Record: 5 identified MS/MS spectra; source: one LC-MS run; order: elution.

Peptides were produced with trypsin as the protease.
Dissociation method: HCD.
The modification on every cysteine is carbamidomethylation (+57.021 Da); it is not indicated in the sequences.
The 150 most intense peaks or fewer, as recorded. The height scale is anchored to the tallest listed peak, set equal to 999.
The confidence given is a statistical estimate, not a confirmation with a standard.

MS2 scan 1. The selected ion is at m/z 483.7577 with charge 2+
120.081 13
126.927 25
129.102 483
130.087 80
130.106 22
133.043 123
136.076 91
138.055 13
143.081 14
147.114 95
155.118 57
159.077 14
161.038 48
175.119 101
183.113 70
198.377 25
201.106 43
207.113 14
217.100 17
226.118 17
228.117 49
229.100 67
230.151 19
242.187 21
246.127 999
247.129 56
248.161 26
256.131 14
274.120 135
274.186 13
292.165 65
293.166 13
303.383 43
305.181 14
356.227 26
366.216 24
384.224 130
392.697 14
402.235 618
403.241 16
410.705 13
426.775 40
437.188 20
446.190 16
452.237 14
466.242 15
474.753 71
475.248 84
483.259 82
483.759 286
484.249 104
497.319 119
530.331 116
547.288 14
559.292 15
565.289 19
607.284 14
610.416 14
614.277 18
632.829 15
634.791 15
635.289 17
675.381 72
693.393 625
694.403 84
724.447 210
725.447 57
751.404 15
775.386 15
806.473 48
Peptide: CIYKPGTK
Estimated confidence: confident
Chemical formula: C43H71N11O12S
Intensity explained: 75%
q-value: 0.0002
Precursor neutral mass: 965.501 Da
Residues the ladder does not order: none
Identified fragments: [(147.114, "y1"), (248.161, "y2"), (305.181, "y3"), (402.235, "y4"), (530.331, "y5"), (693.393, "y6"), (806.473, "y7"), (274.120, "b2"), (437.188, "b3"), (565.289, "b4"), (410.705, "b7²⁺"), (129.102, "y1-H2O"), (130.087, "y1-NH3"), (230.151, "y2-H2O"), (384.224, "y4-H2O"), (675.381, "y6-H2O"), (133.043, "a1"), (246.127, "a2"), (474.753, "precursor-H2O²⁺"), (475.248, "precursor-NH3²⁺"), (483.759, "precursor²⁺"), (159.077, "internal-GT"), (256.131, "internal-PGT"), (292.165, "internal-YK"), (136.076, "Imm-Y"), (130.106, "y1-H2O 13C"), (247.129, "a2 13C"), (293.166, "internal-YK 13C"), (403.241, "y4 13C"), (694.403, "y6 13C")]

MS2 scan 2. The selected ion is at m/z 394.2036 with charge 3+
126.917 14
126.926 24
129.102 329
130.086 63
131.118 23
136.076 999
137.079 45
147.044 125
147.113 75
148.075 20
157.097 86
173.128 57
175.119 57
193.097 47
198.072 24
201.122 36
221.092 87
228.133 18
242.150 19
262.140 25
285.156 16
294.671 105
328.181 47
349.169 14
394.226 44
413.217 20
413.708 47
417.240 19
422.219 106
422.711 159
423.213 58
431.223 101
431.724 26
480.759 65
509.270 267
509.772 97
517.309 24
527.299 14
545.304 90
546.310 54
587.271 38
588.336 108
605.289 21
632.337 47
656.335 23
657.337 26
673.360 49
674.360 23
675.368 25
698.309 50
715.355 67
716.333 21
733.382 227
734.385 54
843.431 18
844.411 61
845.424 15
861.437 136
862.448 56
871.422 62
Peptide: YGVQTDRVDK
Estimated confidence: confident
Chemical formula: C50H81N15O18
Intensity explained: 70%
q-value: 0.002
Precursor neutral mass: 1179.589 Da
Residues the ladder does not order: R7-V8
Identified fragments: [(147.113, "y1"), (262.140, "y2"), (517.309, "y4"), (632.337, "y5"), (733.382, "y6"), (861.437, "y7"), (431.223, "y7²⁺"), (480.759, "y8²⁺"), (509.270, "y9²⁺"), (221.092, "b2"), (129.102, "y1-H2O"), (130.086, "y1-NH3"), (843.431, "y7-H2O"), (844.411, "y7-NH3"), (422.219, "y7-H2O²⁺"), (422.711, "y7-NH3²⁺"), (193.097, "a2"), (157.097, "internal-GV"), (228.133, "internal-VQ"), (285.156, "internal-GVQ"), (136.076, "Imm-Y"), (137.079, "Imm-Y 13C"), (423.213, "y7-NH3²⁺ 13C"), (431.724, "y7²⁺ 13C"), (509.772, "y9²⁺ 13C"), (734.385, "y6 13C"), (862.448, "y7 13C")]

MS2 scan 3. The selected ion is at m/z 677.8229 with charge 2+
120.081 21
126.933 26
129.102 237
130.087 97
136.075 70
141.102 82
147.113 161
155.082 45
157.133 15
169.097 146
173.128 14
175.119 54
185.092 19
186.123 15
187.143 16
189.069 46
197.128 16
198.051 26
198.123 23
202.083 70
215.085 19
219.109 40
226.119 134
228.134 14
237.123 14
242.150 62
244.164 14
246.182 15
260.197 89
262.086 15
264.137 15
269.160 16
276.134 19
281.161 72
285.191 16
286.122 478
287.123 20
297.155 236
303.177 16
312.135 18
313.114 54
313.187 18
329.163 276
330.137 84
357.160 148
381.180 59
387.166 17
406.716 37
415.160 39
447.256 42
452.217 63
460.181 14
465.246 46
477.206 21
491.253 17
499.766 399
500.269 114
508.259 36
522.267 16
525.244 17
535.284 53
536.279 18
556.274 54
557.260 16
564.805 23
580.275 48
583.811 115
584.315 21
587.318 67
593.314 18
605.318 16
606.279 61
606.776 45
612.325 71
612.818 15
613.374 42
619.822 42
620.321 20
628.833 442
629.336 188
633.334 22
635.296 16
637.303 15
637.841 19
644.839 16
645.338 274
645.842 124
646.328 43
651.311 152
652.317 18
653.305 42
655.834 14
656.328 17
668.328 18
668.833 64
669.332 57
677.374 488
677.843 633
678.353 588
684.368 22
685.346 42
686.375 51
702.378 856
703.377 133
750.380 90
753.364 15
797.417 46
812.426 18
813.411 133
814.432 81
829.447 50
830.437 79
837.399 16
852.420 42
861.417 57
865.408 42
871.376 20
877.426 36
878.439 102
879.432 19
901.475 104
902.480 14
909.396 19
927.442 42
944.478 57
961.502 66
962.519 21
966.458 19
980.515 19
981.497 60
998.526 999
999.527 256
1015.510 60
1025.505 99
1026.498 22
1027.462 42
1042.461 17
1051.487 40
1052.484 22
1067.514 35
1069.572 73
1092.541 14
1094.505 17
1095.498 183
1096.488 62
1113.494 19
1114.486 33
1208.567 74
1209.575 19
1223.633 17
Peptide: SNQFQVAQASM(ox)K
Estimated confidence: probable
Chemical formula: C56H91N17O20S
Intensity explained: 13%
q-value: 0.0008
Precursor neutral mass: 1353.631 Da
Residues the ladder does not order: S1-N2, S10-M11
Identified fragments: [(147.113, "y1"), (381.180, "y3"), (452.217, "y4"), (580.275, "y5"), (651.311, "y6"), (750.380, "y7"), (878.439, "y8"), (1025.505, "y9"), (202.083, "b2"), (330.137, "b3"), (477.206, "b4"), (129.102, "y1-H2O"), (130.087, "y1-NH3"), (587.318, "y6-CH4SO"), (861.417, "y8-NH3"), (961.502, "y9-CH4SO"), (313.114, "b3-NH3"), (460.181, "b4-NH3"), (120.081, "Imm-F"), (652.317, "y6 13C")]

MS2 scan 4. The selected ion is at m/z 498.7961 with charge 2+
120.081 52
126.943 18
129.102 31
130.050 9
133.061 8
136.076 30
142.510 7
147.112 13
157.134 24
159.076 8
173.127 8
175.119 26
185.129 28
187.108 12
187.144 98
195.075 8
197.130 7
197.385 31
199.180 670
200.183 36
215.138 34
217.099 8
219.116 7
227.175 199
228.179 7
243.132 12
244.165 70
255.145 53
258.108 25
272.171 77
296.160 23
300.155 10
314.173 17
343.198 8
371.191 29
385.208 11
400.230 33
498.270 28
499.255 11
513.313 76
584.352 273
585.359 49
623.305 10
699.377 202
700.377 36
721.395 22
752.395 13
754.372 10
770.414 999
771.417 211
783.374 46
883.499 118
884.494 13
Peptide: IIADALQPR
Estimated confidence: confident
Chemical formula: C44H77N13O13
Intensity explained: 83%
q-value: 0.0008
Precursor neutral mass: 995.578 Da
Residues the ladder does not order: none
Identified fragments: [(175.119, "y1"), (272.171, "y2"), (400.230, "y3"), (513.313, "y4"), (584.352, "y5"), (699.377, "y6"), (770.414, "y7"), (883.499, "y8"), (227.175, "b2"), (255.145, "y2-NH3"), (199.180, "a2"), (157.134, "internal-IA-CO"), (185.129, "internal-IA"), (258.108, "internal-ADA"), (300.155, "internal-IAD"), (371.191, "internal-IADA"), (200.183, "a2 13C"), (228.179, "b2 13C"), (585.359, "y5 13C"), (700.377, "y6 13C"), (771.417, "y7 13C"), (884.494, "y8 13C")]

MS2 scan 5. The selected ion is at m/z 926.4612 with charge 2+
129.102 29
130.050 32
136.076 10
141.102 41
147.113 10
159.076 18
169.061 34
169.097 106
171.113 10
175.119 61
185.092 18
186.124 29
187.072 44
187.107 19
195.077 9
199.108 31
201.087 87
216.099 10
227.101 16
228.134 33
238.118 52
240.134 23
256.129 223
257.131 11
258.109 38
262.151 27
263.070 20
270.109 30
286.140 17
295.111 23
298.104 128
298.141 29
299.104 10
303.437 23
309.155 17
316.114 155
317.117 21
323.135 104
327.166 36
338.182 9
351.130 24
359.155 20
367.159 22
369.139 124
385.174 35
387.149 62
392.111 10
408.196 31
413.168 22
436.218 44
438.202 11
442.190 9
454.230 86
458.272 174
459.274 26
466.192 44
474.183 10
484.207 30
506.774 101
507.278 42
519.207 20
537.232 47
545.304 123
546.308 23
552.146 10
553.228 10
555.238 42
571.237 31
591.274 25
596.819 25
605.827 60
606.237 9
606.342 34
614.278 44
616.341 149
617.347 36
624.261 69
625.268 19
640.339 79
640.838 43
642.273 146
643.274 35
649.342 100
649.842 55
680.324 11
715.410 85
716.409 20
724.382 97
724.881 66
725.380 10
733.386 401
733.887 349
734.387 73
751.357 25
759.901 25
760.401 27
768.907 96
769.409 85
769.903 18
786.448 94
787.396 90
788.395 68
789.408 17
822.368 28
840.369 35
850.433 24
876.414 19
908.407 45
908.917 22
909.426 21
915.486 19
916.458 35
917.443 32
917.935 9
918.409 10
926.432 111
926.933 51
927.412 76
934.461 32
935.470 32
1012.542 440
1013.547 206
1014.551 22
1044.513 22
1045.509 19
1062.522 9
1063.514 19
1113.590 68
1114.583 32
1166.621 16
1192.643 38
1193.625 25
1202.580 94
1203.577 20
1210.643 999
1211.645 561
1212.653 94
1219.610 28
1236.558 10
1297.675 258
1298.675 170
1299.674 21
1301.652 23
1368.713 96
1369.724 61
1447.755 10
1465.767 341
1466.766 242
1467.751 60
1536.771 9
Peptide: EGEAPASPTPEAVASPVSR
Estimated confidence: confident
Chemical formula: C78H126N22O30
Intensity explained: 82%
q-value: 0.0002
Precursor neutral mass: 1850.908 Da
Residues the ladder does not order: E1-G2, P16-V17
Identified fragments: [(175.119, "y1"), (262.151, "y2"), (458.272, "y4"), (545.304, "y5"), (616.341, "y6"), (715.410, "y7"), (786.448, "y8"), (915.486, "y9"), (1012.542, "y10"), (506.774, "y10²⁺"), (1113.590, "y11"), (1210.643, "y12"), (605.827, "y12²⁺"), (1297.675, "y13"), (649.342, "y13²⁺"), (1368.713, "y14"), (1465.767, "y15"), (733.386, "y15²⁺"), (768.907, "y16²⁺"), (187.072, "b2"), (316.114, "b3"), (387.149, "b4"), (484.207, "b5"), (555.238, "b6"), (642.273, "b7"), (840.369, "b9"), (1192.643, "y12-H2O"), (1193.625, "y12-NH3"), (596.819, "y12-H2O²⁺"), (640.339, "y13-H2O²⁺"), (1447.755, "y15-H2O"), (724.382, "y15-H2O²⁺"), (759.901, "y16-H2O²⁺"), (169.061, "b2-H2O"), (298.104, "b3-H2O"), (369.139, "b4-H2O"), (466.192, "b5-H2O"), (537.232, "b6-H2O"), (624.261, "b7-H2O"), (822.368, "b9-H2O"), (159.076, "a2"), (359.155, "a4"), (614.278, "a7"), (141.102, "internal-AP-CO"), (169.097, "internal-AP"), (171.113, "internal-AV"), (185.092, "internal-SP"), (187.107, "internal-VS"), (199.108, "internal-PT"), (201.087, "internal-EA"), (227.101, "internal-PE"), (238.118, "internal-PAS-H2O"), (240.134, "internal-APA"), (256.129, "internal-PAS"), (258.109, "internal-GEA"), (286.140, "internal-SPT"), (298.141, "internal-EAP"), (327.166, "internal-APAS"), (454.230, "internal-PASPT"), (257.131, "internal-PAS 13C"), (299.104, "b3-H2O 13C"), (317.117, "b3 13C"), (459.274, "y4 13C"), (507.278, "y10²⁺ 13C"), (546.308, "y5 13C"), (617.347, "y6 13C"), (625.268, "b7-H2O 13C"), (640.838, "y13-H2O²⁺ 13C"), (643.274, "b7 13C"), (649.842, "y13²⁺ 13C"), (716.409, "y7 13C"), (724.881, "y15-H2O²⁺ 13C"), (725.380, "y15-H2O²⁺ 13C2"), (733.887, "y15²⁺ 13C"), (734.387, "y15²⁺ 13C2"), (760.401, "y16-H2O²⁺ 13C"), (769.409, "y16²⁺ 13C"), (1013.547, "y10 13C"), (1014.551, "y10 13C2"), (1211.645, "y12 13C"), (1212.653, "y12 13C2"), (1298.675, "y13 13C"), (1299.674, "y13 13C2"), (1369.724, "y14 13C"), (1466.766, "y15 13C")]